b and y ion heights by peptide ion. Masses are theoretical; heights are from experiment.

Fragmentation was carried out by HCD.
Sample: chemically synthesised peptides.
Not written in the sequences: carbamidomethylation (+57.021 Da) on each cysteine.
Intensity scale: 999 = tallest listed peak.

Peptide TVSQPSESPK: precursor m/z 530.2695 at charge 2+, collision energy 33
147.113 15 y1
201.123 352 b2
244.166 101 y2
288.155 39 b3
322.666 48 y6 2+
331.198 115 y3
386.695 2 y7 2+
416.214 9 b4
460.240 25 y4
547.272 39 y5
644.325 999 y6
772.384 40 y7
859.416 926 y8
958.484 13 y9

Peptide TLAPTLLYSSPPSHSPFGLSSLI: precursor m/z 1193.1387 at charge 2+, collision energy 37
132.102 18 y1
215.139 999 b2
245.186 127 y2
286.176 257 b3
383.229 284 b4
597.361 124 b6
710.445 75 b7
833.477 398 y8
1057.568 143 y10
1144.600 105 y11
1241.652 145 y12
1241.678 145 b12
1338.705 758 y13
1425.737 107 y14
1512.769 49 y15
1675.833 78 y16

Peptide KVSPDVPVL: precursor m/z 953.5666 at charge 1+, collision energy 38
228.171 250 b2
231.170 180 y2
315.203 394 b3
328.223 999 y3
427.292 101 y4
527.282 690 b5
626.351 283 b6
639.371 75 y6

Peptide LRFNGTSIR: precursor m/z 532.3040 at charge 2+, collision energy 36
175.119 798 y1
270.192 141 b2
288.203 62 y2
375.235 67 y3
475.762 123 y8 2+
476.283 83 y4
531.304 40 b4
533.304 326 y5
588.325 62 b5
647.347 348 y6
689.373 120 b6
776.405 493 b7
794.416 999 y7
889.489 155 b8

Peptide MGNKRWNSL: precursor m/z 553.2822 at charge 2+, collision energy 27
132.102 170 y1
189.069 138 b2
219.134 314 y2
303.112 150 b3
444.219 260 b7 2+
459.251 395 y7 2+
487.762 999 y8 2+
587.308 163 b5
675.357 395 y5
803.452 204 y6
887.430 303 b7
974.517 507 y8

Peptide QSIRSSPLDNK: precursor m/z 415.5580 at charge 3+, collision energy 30
131.081 33 y2 2+
147.113 263 y1
216.098 16 b2
243.145 69 b4 2+
261.156 999 y2
293.663 358 y5 2+
330.177 18 b6 2+
376.183 385 y3
458.746 92 y8 2+
489.267 318 y4
515.288 152 y9 2+
549.781 75 b10 2+
558.804 254 y10 2+
572.315 20 b5
586.320 708 y5
659.347 61 b6
673.352 23 y6
760.384 25 y7

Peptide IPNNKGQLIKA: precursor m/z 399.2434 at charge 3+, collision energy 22
211.144 19 b2
218.150 35 y2
331.234 9 y3
376.706 6 b7 2+
433.248 9 b8 2+
436.272 14 y8 2+
444.318 11 y4
489.790 6 b9 2+
493.293 144 y9 2+
541.819 999 y10 2+
553.838 5 b10 2+
567.325 3 b5
629.398 17 y6
752.405 13 b7
757.493 4 y7
865.489 36 b8
871.536 7 y8
978.573 4 b9

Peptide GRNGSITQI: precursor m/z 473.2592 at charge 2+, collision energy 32
132.102 586 y1
214.130 77 b2
260.160 108 y2
343.683 184 b7 2+
385.194 88 b4
472.226 470 b5
585.310 999 b6
686.358 546 b7
814.417 378 b8

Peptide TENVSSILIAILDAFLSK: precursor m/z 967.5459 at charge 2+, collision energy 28
147.113 28 y1
231.098 212 b2
234.145 144 y2
345.140 516 b3
347.229 172 y3
444.209 355 b4
494.297 113 y4
531.241 180 b5
565.334 227 y5
618.273 109 b6
680.361 312 y6
731.357 230 b7
793.445 362 y7
844.441 254 b8
906.529 420 y8
957.525 118 b9
977.567 999 y9
1028.562 147 b10
1090.651 830 y10
1203.735 906 y11
1316.819 147 y12
1403.851 245 y13
1490.883 437 y14